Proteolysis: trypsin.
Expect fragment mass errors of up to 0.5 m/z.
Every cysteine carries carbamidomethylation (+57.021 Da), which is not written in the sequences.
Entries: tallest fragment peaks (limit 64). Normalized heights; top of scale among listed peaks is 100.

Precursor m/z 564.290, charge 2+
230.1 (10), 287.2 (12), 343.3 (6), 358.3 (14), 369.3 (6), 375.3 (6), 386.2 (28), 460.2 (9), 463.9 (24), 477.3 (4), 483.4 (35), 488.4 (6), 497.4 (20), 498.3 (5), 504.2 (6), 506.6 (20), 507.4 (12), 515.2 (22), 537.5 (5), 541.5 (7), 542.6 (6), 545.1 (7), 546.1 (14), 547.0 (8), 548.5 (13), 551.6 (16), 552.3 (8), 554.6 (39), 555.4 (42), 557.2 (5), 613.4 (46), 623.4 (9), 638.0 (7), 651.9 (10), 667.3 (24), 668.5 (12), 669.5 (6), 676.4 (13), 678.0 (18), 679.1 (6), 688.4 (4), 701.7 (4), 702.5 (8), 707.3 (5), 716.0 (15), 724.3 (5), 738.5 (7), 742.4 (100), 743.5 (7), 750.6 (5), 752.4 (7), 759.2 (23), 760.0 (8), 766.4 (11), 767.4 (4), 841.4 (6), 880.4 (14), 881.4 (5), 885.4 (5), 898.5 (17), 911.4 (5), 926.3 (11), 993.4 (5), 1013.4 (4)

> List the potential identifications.
NDGVEPLEVR
Confidence in the match: very strong

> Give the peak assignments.
- 230.1: b2+
- 287.2: b3+
- 358.3: a4+
- 369.3: b4-NH3+
- 386.2: b4+
- 515.2: b5+
- 555.4: p-H2O++
- 613.4: y5+
- 707.3: b7-H2O+
- 724.3: y6-H2O+
- 742.4: y6+
- 743.5: y6+ isotope
- 841.4: y7+
- 898.5: y8+

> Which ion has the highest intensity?
That's y6+ at m/z 742.4, in other words the last 6 residues (EPLEVR), charge 1+.

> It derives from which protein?
FERM domain-containing protein 8 (CGI_10013978, K1QL55), residues 219 to 228; the same sequence is also encoded elsewhere (other genes: 2).

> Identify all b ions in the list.
b2, b3, b4 and b5.

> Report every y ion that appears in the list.
y5, y6, y7 and y8.